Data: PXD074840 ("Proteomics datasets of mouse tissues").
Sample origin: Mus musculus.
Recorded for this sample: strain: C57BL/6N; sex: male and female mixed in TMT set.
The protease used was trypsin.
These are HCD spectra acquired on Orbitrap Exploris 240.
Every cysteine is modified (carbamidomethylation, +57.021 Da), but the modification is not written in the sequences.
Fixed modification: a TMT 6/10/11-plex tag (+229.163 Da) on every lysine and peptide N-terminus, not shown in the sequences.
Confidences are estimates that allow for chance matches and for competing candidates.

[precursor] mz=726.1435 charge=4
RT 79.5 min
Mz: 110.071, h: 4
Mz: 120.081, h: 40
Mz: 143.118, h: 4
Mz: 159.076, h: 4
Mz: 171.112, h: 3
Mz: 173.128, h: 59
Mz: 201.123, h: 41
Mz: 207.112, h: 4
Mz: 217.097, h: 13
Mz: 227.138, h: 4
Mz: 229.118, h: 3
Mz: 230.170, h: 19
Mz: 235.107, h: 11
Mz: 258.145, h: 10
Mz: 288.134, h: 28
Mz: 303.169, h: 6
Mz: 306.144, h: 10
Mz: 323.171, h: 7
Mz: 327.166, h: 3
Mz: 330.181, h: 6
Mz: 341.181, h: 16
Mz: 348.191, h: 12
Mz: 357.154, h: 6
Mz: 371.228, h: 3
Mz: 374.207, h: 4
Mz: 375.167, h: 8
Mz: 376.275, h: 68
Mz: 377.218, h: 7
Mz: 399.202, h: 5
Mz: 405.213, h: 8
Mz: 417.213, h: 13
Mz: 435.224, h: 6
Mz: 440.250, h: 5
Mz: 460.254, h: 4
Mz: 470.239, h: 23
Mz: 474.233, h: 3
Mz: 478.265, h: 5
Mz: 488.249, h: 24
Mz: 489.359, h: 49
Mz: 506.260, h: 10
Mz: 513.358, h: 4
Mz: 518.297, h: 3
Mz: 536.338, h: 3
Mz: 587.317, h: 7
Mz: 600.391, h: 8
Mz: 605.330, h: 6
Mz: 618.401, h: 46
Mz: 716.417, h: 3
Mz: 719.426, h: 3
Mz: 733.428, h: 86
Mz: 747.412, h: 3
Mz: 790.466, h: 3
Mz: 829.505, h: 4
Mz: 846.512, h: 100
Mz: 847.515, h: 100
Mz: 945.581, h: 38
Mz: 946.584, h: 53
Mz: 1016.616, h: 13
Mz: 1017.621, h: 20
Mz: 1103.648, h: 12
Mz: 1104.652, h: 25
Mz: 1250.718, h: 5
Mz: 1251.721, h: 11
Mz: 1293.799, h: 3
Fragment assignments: y1 at 376.28 | y3 at 618.40 | y7^2 at 536.34 | b5 at 719.43 | b6 at 790.47 | y3-H2O at 600.39 | immonium F at 120.08 | intact tag at 230.17
Top hit: GFATLALAYWNYDDLPSRLEK (prob. 90%)
Modifications: only the fixed ones
Molecular formula: C130[13C]8H207N29[15N]2O37
Monoisotopic mass: 2900.5478 Da
Precursor mass error: -1.0 ppm
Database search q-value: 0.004
From protein: Bile acid-CoA:amino acid N-acyltransferase (Baat, Q91X34)
Location: 185-205
Neutral mass: 2900.545 Da